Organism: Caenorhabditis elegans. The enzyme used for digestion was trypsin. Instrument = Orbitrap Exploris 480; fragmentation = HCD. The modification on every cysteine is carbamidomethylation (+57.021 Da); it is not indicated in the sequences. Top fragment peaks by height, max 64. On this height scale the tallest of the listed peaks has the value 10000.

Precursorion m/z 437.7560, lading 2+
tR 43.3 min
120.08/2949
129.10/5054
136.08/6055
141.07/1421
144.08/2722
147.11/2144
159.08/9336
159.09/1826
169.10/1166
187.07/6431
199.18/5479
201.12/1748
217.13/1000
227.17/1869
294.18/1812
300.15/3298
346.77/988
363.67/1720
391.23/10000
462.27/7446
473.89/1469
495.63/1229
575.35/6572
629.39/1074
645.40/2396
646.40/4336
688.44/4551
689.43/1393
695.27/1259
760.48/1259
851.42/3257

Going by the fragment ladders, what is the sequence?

Neutral mass 873.497 Da (precursor m/z 437.7560, 2+).

y series, read from the C-terminus, beginning at water plus a proton (19.018):
y1 147.11: +128.09 = K
y2 294.18: +147.07 = F
y3 391.23: +97.05 = P
y4 462.27: +71.04 = A
y5 575.35: +113.08 = L/I
y6 688.44: +113.09 = L/I
From the final y ion to the whole peptide (MH+): 186.06 = a gap that may be W, or A + D, or E + G (this step gives no order)

Beginning at a proton (1.007), read the b ions from the N-terminus:
b? 187.07: +186.06 = a gap that may be W, or A + D, or E + G (this step gives no order)
b? 300.15: +113.08 = L/I

Result: (186.06 Da)LLAPFK, incomplete where a mass is shown. Read L as L or I.

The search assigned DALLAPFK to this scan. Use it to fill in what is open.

DA weighs 186.064, for the gap of 186.06.
The peptide's calculated mass is 873.496 Da.

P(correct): 0.99
Marked peaks:
- y1, 147.11
- y2, 294.18
- y3, 391.23
- y4, 462.27
- y5, 575.35
- y6, 688.44
- b2, 187.07
- b3, 300.15
- y1-H2O, 129.10
- a2, 159.08
- int AP, 169.10
- int LL-CO, 199.18
- int LL, 227.17
- imm(F), 120.08